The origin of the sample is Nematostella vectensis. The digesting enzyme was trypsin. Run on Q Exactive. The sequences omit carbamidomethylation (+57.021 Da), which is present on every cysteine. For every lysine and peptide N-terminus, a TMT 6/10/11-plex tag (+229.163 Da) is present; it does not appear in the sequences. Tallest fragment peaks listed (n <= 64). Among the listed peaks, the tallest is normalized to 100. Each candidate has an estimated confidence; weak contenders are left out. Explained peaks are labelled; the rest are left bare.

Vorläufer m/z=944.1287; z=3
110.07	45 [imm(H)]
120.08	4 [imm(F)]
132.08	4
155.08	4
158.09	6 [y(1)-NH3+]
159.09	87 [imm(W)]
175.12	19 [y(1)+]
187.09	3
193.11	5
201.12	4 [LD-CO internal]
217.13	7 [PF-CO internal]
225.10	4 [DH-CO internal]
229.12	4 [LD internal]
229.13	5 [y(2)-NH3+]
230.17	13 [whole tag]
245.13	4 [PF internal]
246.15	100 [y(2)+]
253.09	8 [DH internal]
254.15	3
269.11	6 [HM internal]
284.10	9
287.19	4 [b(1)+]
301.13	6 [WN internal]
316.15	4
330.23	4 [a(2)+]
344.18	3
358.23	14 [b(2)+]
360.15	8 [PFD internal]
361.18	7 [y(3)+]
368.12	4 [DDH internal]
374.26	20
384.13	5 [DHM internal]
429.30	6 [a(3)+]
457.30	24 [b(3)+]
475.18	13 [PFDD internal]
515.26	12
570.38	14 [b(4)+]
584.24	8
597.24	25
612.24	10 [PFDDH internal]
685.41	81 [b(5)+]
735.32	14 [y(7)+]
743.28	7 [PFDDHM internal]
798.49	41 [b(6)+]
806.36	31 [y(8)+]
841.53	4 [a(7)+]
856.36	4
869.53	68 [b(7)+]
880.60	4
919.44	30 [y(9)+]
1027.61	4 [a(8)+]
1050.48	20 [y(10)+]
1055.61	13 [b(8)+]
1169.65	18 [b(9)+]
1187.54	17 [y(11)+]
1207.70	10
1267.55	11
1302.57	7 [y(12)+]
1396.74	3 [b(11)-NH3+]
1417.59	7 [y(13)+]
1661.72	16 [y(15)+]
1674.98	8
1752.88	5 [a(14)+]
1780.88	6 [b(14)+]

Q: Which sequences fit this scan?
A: GAVLDLAWNPFDDHMIATGSEDAR [near certain, 99%]

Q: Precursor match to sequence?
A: Theory gives m/z 944.1271; the error is then +1.7 ppm.

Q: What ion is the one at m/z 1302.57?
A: The peak at m/z 1302.57 belongs to y(12)+, i.e. the last 12 residues (DHMIATGSEDAR), charge 1+.